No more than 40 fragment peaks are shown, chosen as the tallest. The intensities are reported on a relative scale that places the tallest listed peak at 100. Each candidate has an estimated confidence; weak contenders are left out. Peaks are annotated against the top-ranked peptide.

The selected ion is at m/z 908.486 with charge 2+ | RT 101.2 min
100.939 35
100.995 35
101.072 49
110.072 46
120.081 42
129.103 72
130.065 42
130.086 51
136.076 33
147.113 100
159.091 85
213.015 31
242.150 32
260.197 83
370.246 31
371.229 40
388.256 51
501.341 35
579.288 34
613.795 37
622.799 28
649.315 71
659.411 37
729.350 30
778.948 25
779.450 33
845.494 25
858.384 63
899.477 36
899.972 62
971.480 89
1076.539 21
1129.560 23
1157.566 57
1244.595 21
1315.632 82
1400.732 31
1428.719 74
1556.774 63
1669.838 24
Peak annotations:
imm. Q 101.072
y1-H2O 129.103
y1-NH3 130.086
y1 147.113
imm. W 159.091
internal-LQ 242.150
y2 260.197
y3-H2O 370.246
y3-NH3 371.229
y3 388.256
y4 501.341
b10++ 579.288
b11-H2O++ 613.795
b11++ 622.799
b12-H2O++ 649.315
y6 659.411
b7 729.350
y13++ 778.948
y13++ M+1 779.450
y7 845.494
p-H2O++ 899.477
p-NH3++ 899.972
b9 971.480
a10 1129.560
b10 1157.566
b11 1244.595
b12 1315.632
b13 1428.719
b14 1556.774
b15 1669.838
Candidate: SGDREALELWSALQLK [99%]
Molecular formula: C80H130N22O26 | Matched intensity: 80% | Bonds covered: 9 of 15 | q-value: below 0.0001 | From protein: Ketosamine-3-kinase (Fn3krp, Q8K274) | Residues whose order the peaks leave open: S1-D3, R4-L7, E8-L9

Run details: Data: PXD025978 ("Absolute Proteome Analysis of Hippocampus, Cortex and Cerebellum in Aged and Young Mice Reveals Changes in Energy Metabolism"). The sample comes from Mus musculus. Peptides were generated by digestion with trypsin. Measured on Q Exactive HF (HCD).